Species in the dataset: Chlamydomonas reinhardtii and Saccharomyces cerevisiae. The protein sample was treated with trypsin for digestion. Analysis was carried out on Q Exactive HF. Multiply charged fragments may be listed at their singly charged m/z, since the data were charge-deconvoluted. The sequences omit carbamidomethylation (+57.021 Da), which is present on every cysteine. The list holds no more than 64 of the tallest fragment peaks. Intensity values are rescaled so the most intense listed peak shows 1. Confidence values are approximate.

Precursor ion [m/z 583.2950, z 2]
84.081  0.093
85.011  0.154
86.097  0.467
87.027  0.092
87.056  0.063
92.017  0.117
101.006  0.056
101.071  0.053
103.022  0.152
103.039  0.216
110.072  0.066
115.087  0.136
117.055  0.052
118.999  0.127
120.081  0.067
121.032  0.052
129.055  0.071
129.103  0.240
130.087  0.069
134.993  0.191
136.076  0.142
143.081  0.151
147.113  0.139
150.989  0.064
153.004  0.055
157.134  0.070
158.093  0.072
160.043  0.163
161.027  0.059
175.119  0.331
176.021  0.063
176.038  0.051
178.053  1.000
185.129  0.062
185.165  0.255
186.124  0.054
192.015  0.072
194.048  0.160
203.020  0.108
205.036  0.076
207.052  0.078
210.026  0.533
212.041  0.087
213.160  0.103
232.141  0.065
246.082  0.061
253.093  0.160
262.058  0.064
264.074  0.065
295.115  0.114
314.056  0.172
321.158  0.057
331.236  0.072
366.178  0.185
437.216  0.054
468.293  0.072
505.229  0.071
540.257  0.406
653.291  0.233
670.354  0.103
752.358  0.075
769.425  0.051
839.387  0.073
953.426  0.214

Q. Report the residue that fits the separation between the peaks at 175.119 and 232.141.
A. Gap of 57.022 observed, consistent with residue mass 57.021 for glycine (G).

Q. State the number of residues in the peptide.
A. 10 amino acid residues.

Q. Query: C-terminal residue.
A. That is arginine (R).

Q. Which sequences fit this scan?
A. VLNSVYEEGR
Match confidence: 0.99
Lower-ranked matches: none in contention

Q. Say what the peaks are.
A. y1 = 175.119, y2 = 232.141, y5 = 653.291, y6 = 752.358, y7 = 839.387, y8 = 953.426, b2 = 213.160, y1-NH3 = 158.093, a2 = 185.165, Imm-L/I = 86.097, Imm-N = 87.056, Imm-Y = 136.076

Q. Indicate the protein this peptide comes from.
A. PAN2-PAN3 deadenylation complex catalytic subunit PAN2 (PAN2, P53010, Saccharomyces cerevisiae), residues 1094 to 1103.

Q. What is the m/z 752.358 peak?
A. The peak at m/z 752.358 is the ion y6, which here means the last 6 residues (VYEEGR), charge 1+.

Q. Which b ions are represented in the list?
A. b2.

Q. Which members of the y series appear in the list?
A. y1, y2, y5, y6, y7 and y8.